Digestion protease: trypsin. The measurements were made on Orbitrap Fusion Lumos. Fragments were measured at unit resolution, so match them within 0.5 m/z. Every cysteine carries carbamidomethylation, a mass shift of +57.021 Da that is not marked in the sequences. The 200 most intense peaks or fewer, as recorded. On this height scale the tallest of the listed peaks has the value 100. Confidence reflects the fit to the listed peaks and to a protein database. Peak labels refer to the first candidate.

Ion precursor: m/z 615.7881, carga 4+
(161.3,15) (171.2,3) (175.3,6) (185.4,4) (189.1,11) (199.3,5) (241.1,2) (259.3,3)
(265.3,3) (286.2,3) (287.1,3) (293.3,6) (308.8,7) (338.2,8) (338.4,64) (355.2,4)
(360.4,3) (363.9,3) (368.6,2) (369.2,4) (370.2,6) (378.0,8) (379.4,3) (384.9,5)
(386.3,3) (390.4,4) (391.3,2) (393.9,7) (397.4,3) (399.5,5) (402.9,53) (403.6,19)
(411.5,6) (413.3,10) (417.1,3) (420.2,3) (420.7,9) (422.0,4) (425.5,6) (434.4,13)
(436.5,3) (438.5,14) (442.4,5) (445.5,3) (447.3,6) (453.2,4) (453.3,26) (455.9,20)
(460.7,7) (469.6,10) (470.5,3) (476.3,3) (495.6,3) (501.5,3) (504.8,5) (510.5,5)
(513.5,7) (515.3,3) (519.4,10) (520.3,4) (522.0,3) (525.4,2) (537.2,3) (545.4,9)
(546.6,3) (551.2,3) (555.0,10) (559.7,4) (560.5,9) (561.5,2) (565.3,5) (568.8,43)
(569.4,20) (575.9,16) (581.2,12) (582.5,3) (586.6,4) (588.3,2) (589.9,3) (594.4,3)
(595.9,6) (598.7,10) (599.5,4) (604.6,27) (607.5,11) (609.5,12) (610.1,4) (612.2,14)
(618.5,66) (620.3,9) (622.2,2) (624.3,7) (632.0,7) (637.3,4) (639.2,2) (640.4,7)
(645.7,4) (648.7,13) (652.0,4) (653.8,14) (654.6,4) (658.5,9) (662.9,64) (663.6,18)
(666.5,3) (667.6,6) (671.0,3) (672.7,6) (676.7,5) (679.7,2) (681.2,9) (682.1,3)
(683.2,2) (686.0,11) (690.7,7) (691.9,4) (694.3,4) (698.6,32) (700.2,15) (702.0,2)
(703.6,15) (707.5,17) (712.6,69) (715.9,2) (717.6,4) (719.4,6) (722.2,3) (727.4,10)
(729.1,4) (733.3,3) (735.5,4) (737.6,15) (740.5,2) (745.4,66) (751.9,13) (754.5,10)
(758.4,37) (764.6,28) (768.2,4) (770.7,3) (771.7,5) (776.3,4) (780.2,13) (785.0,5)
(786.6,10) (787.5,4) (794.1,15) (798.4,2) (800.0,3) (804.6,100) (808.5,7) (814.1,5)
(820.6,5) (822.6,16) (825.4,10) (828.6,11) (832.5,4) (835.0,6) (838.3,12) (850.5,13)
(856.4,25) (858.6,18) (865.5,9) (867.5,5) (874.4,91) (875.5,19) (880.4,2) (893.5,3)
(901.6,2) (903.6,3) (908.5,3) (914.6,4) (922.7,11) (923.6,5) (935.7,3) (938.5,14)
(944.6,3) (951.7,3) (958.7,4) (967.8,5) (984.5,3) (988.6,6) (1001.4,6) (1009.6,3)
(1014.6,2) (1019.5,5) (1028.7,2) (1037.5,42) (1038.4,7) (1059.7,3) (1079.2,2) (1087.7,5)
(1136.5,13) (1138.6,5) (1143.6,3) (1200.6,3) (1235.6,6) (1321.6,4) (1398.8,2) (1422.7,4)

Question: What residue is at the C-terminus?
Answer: Arginine (R).

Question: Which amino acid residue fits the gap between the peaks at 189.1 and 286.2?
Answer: The spacing of 97.1 matches proline (P), whose residue mass is 97.1.

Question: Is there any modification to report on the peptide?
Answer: Modifications to report: none.

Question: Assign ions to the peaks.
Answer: 338.4 -> y2 +YR | 453.3 -> y3 +D | 745.4 -> y5 +EY | 874.4 -> y6 +E | 1037.5 -> y7 +Y | 519.4 -> y7++ | 1136.5 -> y8 +V | 568.8 -> y8++ | 1321.6 -> y10 +GQ | 1422.7 -> y11 +T | 758.4 -> y19+++ | 189.1 -> b2 +TS | 286.2 -> b3 +P | 901.6 -> b9 | 662.9 -> b13++ | 712.6 -> b14++ +V | 794.1 -> b15++ +Y | 858.6 -> b16++ +E | 727.4 -> y5-H2O | 856.4 -> y6-H2O | 171.2 -> b2-H2O | 703.6 -> b14-H2O++ or y11-NH3++ | 875.5 -> y6 isotope | 1038.4 -> y7 isotope

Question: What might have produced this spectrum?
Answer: TSPTGEKVTHTGQVYEEYDYR
Confidence: 99%
Other contenders: none in contention

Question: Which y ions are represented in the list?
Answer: y2, y3, y5, y6, y7, y8, y10, y11 and y19.

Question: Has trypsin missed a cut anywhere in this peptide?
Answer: Cleavage did not occur after K7; the total is 1.